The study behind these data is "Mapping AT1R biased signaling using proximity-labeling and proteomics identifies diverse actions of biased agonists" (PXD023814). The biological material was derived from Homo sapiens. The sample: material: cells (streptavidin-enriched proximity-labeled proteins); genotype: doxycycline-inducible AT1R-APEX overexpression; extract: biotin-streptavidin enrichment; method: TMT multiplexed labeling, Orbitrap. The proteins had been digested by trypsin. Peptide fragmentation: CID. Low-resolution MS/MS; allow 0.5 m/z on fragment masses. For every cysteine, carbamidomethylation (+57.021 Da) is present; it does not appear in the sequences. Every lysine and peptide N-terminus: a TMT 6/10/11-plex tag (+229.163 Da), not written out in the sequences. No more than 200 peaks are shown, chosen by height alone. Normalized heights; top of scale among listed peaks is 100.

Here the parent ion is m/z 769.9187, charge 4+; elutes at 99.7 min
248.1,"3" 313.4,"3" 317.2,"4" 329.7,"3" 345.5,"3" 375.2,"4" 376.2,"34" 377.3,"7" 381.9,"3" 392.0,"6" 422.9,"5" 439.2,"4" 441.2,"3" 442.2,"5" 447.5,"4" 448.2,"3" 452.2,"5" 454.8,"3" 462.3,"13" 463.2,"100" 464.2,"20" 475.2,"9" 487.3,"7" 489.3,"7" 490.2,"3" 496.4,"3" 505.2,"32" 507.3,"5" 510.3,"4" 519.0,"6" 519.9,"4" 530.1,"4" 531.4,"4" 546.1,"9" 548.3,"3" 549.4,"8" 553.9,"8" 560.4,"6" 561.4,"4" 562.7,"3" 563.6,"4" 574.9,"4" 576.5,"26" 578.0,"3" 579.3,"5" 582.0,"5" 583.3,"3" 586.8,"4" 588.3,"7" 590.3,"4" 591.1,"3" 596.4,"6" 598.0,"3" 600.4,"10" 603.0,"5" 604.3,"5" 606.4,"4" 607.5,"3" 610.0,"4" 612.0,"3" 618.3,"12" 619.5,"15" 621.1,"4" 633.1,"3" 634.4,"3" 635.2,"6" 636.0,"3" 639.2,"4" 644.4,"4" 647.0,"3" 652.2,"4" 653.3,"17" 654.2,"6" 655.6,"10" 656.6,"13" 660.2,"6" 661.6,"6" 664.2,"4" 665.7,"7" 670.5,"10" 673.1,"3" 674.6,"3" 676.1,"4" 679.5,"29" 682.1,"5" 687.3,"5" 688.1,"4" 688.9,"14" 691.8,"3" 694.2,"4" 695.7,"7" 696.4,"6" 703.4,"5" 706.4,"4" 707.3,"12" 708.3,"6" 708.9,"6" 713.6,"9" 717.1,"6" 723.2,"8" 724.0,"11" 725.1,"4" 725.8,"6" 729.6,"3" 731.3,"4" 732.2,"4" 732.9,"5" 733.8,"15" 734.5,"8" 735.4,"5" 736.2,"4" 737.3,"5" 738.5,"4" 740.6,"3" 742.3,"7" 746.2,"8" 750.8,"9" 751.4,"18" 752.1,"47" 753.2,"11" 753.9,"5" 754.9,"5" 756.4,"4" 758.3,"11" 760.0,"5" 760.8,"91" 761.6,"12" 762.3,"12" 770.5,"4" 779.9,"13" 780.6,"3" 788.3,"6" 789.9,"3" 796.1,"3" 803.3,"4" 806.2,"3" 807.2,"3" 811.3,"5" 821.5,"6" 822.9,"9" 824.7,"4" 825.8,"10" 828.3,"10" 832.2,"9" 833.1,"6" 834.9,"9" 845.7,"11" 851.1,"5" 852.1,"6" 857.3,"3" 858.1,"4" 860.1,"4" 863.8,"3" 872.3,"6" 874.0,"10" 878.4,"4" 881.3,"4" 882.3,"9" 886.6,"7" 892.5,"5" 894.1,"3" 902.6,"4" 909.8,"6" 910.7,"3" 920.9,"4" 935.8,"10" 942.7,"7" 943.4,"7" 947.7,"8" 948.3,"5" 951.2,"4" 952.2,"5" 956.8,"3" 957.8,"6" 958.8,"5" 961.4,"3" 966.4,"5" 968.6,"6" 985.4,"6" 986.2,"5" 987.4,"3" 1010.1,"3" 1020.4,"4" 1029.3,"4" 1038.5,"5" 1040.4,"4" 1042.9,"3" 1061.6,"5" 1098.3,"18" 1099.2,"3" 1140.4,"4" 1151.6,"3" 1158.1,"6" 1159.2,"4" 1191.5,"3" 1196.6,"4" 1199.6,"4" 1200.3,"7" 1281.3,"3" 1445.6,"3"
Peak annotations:
376.2 y1 +K
463.2 y2 +S
576.5 y3 +I
762.3 y4 +W
707.3 y9++
750.8 y10++ +S
579.3 b3 +YSV
688.9 b11++
832.2 b14++ +SLS
779.9 b13-H2O++
874.0 b15-H2O++
377.3 y1 13C
464.2 y2 13C
Match: YSVWIGGSILASLSTFQQM[Oxidation]WISK
Est. probability: 99%
Could also be: none found
Formula: C138[13C]8H224N30[15N]2O38S; Theoretical neutral mass: 3075.6509 Da; Backbone bonds with an ion: 8 of 22; Precursor neutral mass: 3075.646 Da; Residues the ladder does not order: Y1-V3, W4-A11, S12-L13, T15-M19